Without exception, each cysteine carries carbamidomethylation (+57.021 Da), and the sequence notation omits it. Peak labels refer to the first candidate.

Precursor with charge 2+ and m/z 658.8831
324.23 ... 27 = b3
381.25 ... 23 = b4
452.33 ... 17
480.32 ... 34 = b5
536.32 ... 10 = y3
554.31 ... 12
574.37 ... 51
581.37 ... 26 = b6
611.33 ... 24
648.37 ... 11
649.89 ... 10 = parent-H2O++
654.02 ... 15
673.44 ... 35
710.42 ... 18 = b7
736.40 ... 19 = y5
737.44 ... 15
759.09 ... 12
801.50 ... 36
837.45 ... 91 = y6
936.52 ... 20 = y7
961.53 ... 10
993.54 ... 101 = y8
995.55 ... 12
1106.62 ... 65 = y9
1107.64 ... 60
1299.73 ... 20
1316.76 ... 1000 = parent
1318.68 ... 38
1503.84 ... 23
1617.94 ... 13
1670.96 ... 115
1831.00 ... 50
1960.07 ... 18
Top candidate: PILGVTEAFK[+86.0368]R (prob. 90%)
PTMs: hydroxyisobutyrylation on K10
Calculated monoisotopic mass: 1315.7500 Da
Mass error: +1.3 ppm
Share of listed intensity explained: 71%
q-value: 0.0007
Organism: Mus musculus
Peptide ends: one end was not made by the enzyme
Residues whose order the peaks leave open: P1-I2, F9-R11

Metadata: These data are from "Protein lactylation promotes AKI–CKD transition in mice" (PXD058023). Organism(s): Mus musculus. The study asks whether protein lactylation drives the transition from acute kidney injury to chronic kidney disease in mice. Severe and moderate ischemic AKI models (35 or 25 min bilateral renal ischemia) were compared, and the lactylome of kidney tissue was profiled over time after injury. Sample details: material: kidney. Proteolysis: trypsin. The measurements were made on timsTOF Pro. Fragments with a clear isotope pattern were recalculated as singly charged ions.